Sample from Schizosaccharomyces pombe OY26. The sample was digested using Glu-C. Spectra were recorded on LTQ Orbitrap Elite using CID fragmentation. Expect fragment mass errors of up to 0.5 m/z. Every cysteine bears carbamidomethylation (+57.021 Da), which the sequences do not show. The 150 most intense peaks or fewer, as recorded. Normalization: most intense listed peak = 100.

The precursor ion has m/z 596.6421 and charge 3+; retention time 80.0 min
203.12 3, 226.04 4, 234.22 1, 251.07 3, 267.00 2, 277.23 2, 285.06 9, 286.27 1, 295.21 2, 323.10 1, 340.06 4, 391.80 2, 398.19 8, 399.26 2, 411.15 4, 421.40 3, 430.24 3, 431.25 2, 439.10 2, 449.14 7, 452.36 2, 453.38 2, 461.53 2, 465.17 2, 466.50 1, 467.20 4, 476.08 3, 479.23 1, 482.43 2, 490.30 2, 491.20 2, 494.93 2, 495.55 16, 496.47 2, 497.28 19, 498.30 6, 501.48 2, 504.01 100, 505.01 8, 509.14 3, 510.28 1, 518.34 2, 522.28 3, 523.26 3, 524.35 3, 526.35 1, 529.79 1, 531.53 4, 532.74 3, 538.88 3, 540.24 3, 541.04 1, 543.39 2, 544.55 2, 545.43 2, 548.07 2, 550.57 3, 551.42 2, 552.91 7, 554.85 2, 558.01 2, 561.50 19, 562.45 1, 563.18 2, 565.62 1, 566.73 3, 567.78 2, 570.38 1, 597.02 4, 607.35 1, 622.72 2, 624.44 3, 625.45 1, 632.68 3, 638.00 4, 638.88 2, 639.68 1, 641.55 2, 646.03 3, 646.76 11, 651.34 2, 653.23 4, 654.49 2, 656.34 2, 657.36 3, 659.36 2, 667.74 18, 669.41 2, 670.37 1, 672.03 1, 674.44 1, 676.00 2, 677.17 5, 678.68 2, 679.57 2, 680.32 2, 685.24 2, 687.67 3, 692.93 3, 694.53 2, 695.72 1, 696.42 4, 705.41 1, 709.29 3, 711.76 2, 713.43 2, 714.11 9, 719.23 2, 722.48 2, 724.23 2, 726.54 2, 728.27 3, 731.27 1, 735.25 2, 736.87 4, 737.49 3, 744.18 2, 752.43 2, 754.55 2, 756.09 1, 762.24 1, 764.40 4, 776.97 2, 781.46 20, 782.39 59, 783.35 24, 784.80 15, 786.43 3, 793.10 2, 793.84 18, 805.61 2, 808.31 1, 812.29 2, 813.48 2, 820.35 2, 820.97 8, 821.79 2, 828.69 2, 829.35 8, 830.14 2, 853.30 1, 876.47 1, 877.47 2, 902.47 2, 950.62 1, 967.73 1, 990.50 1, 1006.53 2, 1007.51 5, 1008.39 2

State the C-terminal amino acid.
It is glutamate (E).

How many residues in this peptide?
The peptide is 16 residues long.

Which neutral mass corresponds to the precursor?
Subtract 1.00728 from the m/z and multiply the result by 3: 1786.904 Da.

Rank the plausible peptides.
MALSHLEPQNAVVLHE, 99%

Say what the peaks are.
504.01 y9++, 782.39 b7, 783.35 b7 13C, 781.46 y7, 561.50 b10++, 497.28 y4, 793.84 y14++, 495.55 b9-H2O++ or y9-NH3++, 646.76 b12++, 285.06 y2, 829.35 y15++, 398.19 y3, 498.30 y4 13C, 1007.51 b9, 736.87 y13++, 522.28 b5-H2O, 540.24 b5, 203.12 b2, 752.43 b14++, 399.26 y3 13C, 1008.39 b9 13C

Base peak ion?
The m/z 504.01 peak is y9++, meaning the last 9 residues (PQNAVVLHE), charge 2+.